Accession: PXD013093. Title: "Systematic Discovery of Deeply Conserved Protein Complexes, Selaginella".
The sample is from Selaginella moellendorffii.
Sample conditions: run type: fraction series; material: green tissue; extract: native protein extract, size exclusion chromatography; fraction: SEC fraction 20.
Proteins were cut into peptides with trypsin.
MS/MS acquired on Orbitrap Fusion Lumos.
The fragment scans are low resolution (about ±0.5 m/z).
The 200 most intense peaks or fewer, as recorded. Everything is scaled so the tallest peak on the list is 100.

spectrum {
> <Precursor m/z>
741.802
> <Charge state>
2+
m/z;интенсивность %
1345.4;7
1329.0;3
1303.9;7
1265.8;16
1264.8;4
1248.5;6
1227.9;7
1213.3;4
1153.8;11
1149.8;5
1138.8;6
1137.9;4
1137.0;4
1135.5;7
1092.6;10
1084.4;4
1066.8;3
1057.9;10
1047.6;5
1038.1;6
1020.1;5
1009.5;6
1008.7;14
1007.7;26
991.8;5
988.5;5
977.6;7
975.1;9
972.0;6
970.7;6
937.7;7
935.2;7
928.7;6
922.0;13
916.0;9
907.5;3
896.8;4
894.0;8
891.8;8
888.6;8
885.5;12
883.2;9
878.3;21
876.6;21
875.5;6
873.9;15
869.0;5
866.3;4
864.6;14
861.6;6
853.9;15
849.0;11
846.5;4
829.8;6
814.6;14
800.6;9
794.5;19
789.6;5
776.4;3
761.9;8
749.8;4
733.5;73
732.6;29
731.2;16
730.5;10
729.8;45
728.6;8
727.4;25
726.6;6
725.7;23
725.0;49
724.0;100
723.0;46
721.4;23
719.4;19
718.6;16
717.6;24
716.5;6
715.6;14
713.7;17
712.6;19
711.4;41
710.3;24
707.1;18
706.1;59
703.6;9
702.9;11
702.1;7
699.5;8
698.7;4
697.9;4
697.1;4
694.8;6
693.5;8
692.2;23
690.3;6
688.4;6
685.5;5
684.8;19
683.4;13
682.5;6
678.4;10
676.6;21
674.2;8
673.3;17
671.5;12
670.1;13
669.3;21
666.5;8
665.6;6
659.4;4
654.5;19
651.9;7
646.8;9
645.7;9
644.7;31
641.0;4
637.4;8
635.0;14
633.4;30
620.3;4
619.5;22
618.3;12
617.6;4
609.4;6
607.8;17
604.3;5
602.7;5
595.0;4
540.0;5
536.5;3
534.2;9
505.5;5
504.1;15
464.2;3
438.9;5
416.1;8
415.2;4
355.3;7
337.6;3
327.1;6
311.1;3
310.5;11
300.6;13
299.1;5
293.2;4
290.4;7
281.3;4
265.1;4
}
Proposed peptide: AM[+15.9949]QEMQENNTDR (0.60); AMQEM[+15.9949]QENNTDR (0.30)
The site of the modification is ambiguous.
Measured neutral mass: 1481.589 Da
Ions assigned (best match): 1007.7 is y(8), 717.6 is b(6)-18, 619.5 is y(5), 876.6 is y(7), 864.6 is b(7), 1008.7 is y(8) M+1, 1092.6 is b(9), 730.5 is y(6)-18, 290.4 is y(2), 505.5 is y(4), 1264.8 is y(10), 846.5 is b(7)-18